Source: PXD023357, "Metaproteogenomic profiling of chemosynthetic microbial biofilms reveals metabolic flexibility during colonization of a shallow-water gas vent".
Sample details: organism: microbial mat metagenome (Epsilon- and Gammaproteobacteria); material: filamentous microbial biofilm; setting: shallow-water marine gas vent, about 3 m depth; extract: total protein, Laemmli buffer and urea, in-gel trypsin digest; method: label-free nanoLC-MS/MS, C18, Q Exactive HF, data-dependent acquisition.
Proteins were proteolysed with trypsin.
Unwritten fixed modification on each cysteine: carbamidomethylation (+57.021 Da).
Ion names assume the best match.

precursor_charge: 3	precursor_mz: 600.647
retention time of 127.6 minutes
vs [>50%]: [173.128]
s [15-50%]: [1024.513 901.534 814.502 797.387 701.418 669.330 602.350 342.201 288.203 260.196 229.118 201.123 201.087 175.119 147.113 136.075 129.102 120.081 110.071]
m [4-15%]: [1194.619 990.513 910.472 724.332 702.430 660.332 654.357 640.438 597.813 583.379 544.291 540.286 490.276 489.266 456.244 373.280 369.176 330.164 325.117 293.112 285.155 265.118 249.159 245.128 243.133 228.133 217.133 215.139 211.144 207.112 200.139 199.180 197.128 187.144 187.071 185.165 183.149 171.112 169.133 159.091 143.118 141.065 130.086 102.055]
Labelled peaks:
175.119  y1
288.203  y2
540.286  y4
669.330  y5
797.387  y6
910.472  y7
1024.513  y8
1194.619  y10
597.813  y10 2+
654.357  y11 2+
201.123  b2
330.164  b3
173.128  a2
143.118  internal LG-CO
171.112  internal LG
200.139  internal LN-CO
215.139  internal LE-CO
228.133  internal LN
229.118  internal DI
243.133  internal LE
265.118  internal EY-CO
285.155  internal GLN
293.112  internal EY
102.055  immonium E
110.071  immonium H
136.075  immonium Y
Best match: SLEYLGLNLQEHDIR
How sure: 99%
Calculated mass: 1798.9214 Da; Precursor neutral mass: 1798.919 Da; Order not shown by the fragments: S1-L2, G6-L7, H12-D13